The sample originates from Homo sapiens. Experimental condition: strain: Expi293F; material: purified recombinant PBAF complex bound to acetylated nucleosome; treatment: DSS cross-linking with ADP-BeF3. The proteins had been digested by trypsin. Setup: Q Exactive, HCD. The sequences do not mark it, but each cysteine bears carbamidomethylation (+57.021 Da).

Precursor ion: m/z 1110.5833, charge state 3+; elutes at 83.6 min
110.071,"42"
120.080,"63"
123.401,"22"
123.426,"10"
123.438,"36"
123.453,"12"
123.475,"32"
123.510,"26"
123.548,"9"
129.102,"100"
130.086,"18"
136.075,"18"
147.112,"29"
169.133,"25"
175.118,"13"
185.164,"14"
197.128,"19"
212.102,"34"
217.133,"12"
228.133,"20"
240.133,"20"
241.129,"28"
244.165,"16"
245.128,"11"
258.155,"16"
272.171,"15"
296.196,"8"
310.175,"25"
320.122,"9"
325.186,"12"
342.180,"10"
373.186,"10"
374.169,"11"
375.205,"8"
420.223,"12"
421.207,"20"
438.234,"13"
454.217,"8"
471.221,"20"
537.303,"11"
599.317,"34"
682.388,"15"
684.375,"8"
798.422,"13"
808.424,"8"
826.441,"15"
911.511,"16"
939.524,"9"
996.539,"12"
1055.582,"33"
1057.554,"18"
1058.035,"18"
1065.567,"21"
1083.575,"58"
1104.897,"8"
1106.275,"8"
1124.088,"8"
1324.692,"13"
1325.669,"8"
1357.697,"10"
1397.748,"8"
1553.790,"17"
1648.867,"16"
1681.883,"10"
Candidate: TRPVVEGSLGSPPFEKPNIEQGVLNFVQYK
Probability: 99%
Next best: none found
Mods: none
Formula: C152H237N39O45
Calculated monoisotopic mass: 3328.7456 Da
Peptide ends: one end was not made by the enzyme
Order not shown by the fragments: T1-R2, P3-E6, G7-S8, P12-E15, P17-I19, E20-L24
Peak assignments: [(129.102, "y1-H2O"), (120.080, "imm F"), (1083.575, "b11"), (212.102, "int PN"), (599.317, "int PPFEK"), (1055.582, "a11"), (147.112, "y1"), (241.129, "b2-NH3"), (169.133, "int PV-CO"), (310.175, "y2"), (1065.567, "b11-H2O"), (471.221, "int PPFE"), (421.207, "y3-NH3"), (228.133, "int NI"), (197.128, "int PV"), (130.086, "y1-NH3"), (136.075, "imm Y"), (1553.790, "b15"), (258.155, "b2"), (1648.867, "y14"), (826.441, "b8"), (682.388, "b6"), (798.422, "y6"), (438.234, "y3"), (1324.692, "y11"), (996.539, "b10"), (325.186, "int PNI"), (217.133, "int PF-CO"), (420.223, "y3-H2O"), (374.169, "int PFE"), (245.128, "int PF"), (537.303, "y4"), (342.180, "int PPF"), (1681.883, "b16"), (939.524, "b9"), (808.424, "b8-H2O"), (1124.088, "y19^2"), (684.375, "y5"), (296.196, "int PVV")]